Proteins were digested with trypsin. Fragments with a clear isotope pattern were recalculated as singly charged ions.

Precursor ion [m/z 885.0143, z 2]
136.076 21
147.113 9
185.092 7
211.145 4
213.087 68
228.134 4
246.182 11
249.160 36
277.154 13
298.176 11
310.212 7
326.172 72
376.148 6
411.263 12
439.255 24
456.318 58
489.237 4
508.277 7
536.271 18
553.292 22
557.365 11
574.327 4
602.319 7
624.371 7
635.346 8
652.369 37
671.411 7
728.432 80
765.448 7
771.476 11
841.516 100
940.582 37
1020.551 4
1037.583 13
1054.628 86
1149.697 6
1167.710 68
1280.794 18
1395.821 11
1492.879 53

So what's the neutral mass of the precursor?
M = (m/z − 1.00728) × 2 = 1768.014 Da.

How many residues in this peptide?
The peptide is 16 residues long.

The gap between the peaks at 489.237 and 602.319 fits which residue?
Difference 113.082, in line with leucine or isoleucine (L/I) (residue mass 113.084).

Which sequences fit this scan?
IYPDILNVIGNTPLVK (prob. 0.99)

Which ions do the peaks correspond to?
841.516 = y8, 1054.628 = y10, 728.432 = y7, 326.172 = internal PDI, 1167.710 = y11, 213.087 = internal PD, 456.318 = y4, 1492.879 = y14, 652.369 = internal PDILNV, 940.582 = y9, 249.160 = a2, 439.255 = internal PDIL, 136.076 = immonium Y, 1280.794 = y12, 277.154 = b2, 411.263 = internal TPLV, 1395.821 = y13, 557.365 = y5, 246.182 = y2, 147.113 = y1, 310.212 = internal PLV, 602.319 = b5, 671.411 = y6, 185.092 = internal PD-CO, 376.148 = internal YPD, 1149.697 = y11-H2O, 489.237 = b4, 228.134 = internal LN, 574.327 = a5, 211.145 = internal PL

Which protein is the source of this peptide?
Cystathionine beta-synthase (LOC113504890, A0A7E5WSQ6, Trichoplusia ni), residues 36 to 51.

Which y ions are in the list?
y1, y2, y4, y5, y6, y7, y8, y9, y10, y11, y12, y13 and y14.

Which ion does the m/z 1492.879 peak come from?
The peak at m/z 1492.879 is the ion y14, which here means the last 14 residues (PDILNVIGNTPLVK), charge 1+.

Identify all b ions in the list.
b2, b4 and b5.